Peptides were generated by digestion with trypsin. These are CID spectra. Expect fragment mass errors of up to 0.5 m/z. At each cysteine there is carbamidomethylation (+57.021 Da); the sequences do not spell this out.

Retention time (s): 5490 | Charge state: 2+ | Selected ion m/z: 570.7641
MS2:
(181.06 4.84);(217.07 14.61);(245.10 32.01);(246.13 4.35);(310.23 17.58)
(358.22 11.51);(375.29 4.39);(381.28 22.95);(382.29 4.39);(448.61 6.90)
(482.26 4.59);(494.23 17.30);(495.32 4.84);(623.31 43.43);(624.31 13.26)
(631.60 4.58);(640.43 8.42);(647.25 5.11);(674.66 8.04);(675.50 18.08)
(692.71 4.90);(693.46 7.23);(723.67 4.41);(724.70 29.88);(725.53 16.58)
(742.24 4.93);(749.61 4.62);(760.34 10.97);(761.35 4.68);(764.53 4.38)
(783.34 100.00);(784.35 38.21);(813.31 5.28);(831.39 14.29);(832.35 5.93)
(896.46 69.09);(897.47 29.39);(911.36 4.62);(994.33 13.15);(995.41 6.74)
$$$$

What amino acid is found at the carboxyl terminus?
K, that is, lysine.

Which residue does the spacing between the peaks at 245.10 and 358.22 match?
Taking the difference yields 113.12, in agreement with leucine or isoleucine (L/I), residue mass 113.08.

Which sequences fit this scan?
DELCELAYK
Estimated probability: 99%

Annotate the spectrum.
* 783.34 = y6
* 896.46 = y7
* 623.31 = y5
* 784.35 = y6 M+1
* 245.10 = b2
* 897.47 = y7 M+1
* 381.28 = y3
* 310.23 = y2
* 494.23 = y4
* 217.07 = a2
* 831.39 = b7
* 624.31 = y5 M+1
* 994.33 = b8
* 358.22 = b3
* 760.34 = b6
* 995.41 = b8 M+1
* 832.35 = b7 M+1
* 813.31 = b7-H2O
* 647.25 = b5
* 742.24 = b6-H2O
* 495.32 = y4 M+1
* 761.35 = b6 M+1
* 382.29 = y3 M+1

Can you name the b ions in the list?
b2, b3, b5, b6, b7 and b8.

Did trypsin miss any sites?
Missed cleavages: none.

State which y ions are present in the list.
y2, y3, y4, y5, y6 and y7.

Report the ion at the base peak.
The peak at m/z 783.34 is y6: the last 6 residues (CELAYK), charge 1+.